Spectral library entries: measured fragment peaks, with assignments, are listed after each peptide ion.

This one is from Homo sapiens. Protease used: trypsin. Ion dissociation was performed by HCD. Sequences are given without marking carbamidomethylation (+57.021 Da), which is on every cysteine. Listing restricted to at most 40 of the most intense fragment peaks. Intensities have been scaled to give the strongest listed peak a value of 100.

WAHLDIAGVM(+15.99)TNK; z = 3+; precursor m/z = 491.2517
110.072 [46] [immonium H]; 120.081 [61]; 129.103 [81] [y1-H2O]; 130.087 [24] [y1-NH3]; 132.081 [19];
136.076 [27]; 147.113 [45] [y1]; 159.092 [25] [immonium W]; 175.119 [30]; 201.124 [15];
226.119 [15]; 261.155 [19] [y2]; 301.993 [19]; 302.033 [29]; 303.636 [35];
304.134 [18] [int(GVM(+15.99))]; 312.149 [15] [b5++]; 354.694 [16]; 362.203 [37] [y3]; 366.177 [38] [int(HLD)];
384.222 [14]; 395.183 [15] [b3]; 437.215 [14] [int(AHLD)]; 445.240 [22] [y4-CH4SO]; 474.213 [14];
507.254 [17]; 509.239 [73] [y4]; 601.334 [58]; 604.302 [28]; 606.270 [30];
608.305 [22] [y5]; 623.295 [100] [b5]; 665.329 [95] [y6]; 672.360 [16]; 705.343 [14];
708.375 [18]; 719.345 [14] [y7-NH3]; 736.371 [93] [b6]; 775.463 [17]; 864.435 [23] [b8]
Chance of being right: 0.99